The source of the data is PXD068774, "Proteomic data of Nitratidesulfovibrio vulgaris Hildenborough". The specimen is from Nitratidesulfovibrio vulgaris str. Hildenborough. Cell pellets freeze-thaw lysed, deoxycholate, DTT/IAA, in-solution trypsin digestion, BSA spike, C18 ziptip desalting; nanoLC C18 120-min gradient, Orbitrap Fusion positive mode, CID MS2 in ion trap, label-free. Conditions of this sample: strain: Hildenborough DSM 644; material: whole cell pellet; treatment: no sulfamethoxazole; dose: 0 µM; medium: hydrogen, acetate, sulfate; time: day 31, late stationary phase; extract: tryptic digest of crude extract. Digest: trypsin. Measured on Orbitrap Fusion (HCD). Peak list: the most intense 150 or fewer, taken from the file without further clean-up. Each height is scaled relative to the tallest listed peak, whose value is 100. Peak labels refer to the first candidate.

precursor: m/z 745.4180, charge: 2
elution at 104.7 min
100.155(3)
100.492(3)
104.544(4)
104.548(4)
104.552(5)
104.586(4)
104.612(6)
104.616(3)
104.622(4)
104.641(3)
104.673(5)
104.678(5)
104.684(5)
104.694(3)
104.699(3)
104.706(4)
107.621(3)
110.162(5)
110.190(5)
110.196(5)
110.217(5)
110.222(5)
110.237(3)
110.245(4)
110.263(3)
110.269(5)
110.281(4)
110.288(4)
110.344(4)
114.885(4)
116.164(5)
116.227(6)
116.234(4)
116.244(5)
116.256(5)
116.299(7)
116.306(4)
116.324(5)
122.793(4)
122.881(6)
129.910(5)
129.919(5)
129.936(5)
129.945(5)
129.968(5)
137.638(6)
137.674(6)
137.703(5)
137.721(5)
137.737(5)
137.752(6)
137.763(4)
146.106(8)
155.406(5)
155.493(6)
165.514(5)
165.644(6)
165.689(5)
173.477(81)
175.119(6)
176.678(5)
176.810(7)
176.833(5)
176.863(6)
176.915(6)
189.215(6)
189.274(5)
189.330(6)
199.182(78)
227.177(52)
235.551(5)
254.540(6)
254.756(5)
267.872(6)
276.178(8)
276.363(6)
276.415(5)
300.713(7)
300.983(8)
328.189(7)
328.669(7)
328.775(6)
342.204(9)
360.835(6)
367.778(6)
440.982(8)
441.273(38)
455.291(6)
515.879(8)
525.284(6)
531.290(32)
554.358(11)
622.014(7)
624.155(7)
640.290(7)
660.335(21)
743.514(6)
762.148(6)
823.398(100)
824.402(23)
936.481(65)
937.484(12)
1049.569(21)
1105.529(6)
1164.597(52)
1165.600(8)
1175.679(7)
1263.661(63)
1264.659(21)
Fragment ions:
| m/z | ion |
|---|---|
| 175.119 | y1 +R |
| 531.290 | y5 |
| 660.335 | y6 +E |
| 823.398 | y7 +Y |
| 936.481 | y8 +I |
| 1049.569 | y9 +L |
| 525.284 | y9++ |
| 1164.597 | y10 +D |
| 1263.661 | y11 +V |
| 227.177 | b2 +LI |
| 441.273 | b4 +VD |
| 554.358 | b5 +L |
| 199.182 | a2 |
| 328.189 | IVD internal |
| 342.204 | DLI internal |
| 824.402 | y7 M+1 |
| 937.484 | y8 M+1 |
| 1165.600 | y10 M+1 |
| 1264.659 | y11 M+1 |
Ranking:
1. LIVDLIYEGGLER (99%)
Share of listed intensity explained: 53% | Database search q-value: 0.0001 | Measured neutral mass: 1488.821 Da